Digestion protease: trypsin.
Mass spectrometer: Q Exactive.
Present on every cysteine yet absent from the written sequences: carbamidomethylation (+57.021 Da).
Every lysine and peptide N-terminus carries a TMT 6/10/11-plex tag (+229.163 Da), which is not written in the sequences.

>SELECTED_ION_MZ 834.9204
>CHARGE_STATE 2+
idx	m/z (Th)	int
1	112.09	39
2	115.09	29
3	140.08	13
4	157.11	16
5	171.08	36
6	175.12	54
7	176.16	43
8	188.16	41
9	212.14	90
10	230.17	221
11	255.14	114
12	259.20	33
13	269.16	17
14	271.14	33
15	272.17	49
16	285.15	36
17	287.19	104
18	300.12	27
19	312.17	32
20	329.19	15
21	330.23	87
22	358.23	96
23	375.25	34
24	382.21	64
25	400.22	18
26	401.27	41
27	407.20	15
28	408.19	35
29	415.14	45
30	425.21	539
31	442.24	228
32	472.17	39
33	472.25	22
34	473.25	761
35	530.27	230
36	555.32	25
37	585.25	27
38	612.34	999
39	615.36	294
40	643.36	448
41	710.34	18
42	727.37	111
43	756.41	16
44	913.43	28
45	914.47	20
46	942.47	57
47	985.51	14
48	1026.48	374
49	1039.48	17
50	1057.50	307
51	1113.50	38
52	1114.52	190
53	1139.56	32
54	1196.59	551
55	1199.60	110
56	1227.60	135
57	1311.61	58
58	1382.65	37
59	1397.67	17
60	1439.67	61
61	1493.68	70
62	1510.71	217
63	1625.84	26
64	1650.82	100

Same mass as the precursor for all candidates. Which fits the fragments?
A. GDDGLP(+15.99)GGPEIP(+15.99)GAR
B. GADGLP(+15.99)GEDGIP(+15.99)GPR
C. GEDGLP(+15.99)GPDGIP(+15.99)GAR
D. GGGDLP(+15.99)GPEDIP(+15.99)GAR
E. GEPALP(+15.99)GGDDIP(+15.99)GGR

B, sequence GADGLP(+15.99)GEDGIP(+15.99)GPR.

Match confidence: probable
Fragment ions:
ion	m/z
y1	175.12
y2	272.17
y3	329.19
y4	442.24
y5	555.32
y6	612.34
y7	727.37
y9	913.43
y10	1026.48
y11	1139.56
y12	1196.59
y13	1311.61
y14	1382.65
b1	287.19
b2	358.23
b3	473.25
b4	530.27
b5	643.36
b6	756.41
b8	942.47
b9	1057.50
b10	1114.52
b11	1227.60
b13	1397.67
y1-H2O	157.11
y2-NH3	255.14
y3-NH3	312.17
y4-NH3	425.21
y7-NH3	710.34
b9-H2O	1039.48
a1	259.20
a2	330.23
a5	615.36
a8	914.47
a11	1199.60
P(+15.99)G internal	171.08
P(+15.99)GE internal	300.12
P(+15.99)GED internal	415.14
P(+15.99)GEDG internal	472.17
P(+15.99)GEDGI internal	585.25
immonium R-NH3	112.09
tag ion	230.17